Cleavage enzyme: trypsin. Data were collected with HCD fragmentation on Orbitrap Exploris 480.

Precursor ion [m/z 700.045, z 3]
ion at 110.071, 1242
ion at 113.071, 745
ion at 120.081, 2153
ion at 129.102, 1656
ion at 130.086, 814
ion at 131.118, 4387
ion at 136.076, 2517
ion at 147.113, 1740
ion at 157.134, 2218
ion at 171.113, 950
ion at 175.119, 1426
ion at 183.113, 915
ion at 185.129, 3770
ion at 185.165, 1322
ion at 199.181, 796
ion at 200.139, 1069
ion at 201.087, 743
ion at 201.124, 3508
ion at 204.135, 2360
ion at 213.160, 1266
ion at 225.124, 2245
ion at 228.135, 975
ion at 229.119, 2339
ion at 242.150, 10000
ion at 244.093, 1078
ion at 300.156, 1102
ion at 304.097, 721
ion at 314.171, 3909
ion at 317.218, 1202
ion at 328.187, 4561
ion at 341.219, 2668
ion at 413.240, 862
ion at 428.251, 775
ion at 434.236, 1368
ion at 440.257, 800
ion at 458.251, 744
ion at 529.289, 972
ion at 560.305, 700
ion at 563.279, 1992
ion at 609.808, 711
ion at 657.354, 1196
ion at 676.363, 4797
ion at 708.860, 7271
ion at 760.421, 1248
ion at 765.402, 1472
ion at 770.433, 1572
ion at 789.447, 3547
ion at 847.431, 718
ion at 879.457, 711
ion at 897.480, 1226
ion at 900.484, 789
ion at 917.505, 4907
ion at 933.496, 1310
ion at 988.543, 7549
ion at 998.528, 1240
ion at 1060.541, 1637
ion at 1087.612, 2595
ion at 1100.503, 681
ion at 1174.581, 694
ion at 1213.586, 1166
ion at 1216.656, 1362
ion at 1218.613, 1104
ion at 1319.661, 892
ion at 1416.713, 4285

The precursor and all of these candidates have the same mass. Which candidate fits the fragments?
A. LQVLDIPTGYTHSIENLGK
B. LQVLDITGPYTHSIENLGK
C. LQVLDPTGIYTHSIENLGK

Choice A, LQVLDIPTGYTHSIENLGK. The b and y ion matches total 16 for A, 13 for B and 11 for C.

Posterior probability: 99%
Labelled peaks: 110.071 -> Imm-H, 129.102 -> y1-H2O, 130.086 -> y1-NH3, 136.076 -> Imm-Y, 147.113 -> y1, 204.135 -> y2, 225.124 -> b2-NH3, 242.150 -> b2, 317.218 -> y3, 328.187 -> int VLD, 341.219 -> b3, 560.305 -> y5, 609.808 -> y11++, 708.860 -> y13++, 760.421 -> y7, 765.402 -> y14++, 879.457 -> y16++, 897.480 -> y8, 998.528 -> y9, 1218.613 -> y11, 1319.661 -> y12, 1416.713 -> y13
Probable second peptide in the scan: LAEVAQILEATSR (2+, m/z 700.89): 175.119 -> y1, 185.129 -> b2, 314.171 -> b3, 413.240 -> b4, 434.236 -> y4, 563.279 -> y5, 676.363 -> y6, 789.447 -> y7, 917.505 -> y8, 988.543 -> y9, 1087.612 -> y10, 1216.656 -> y11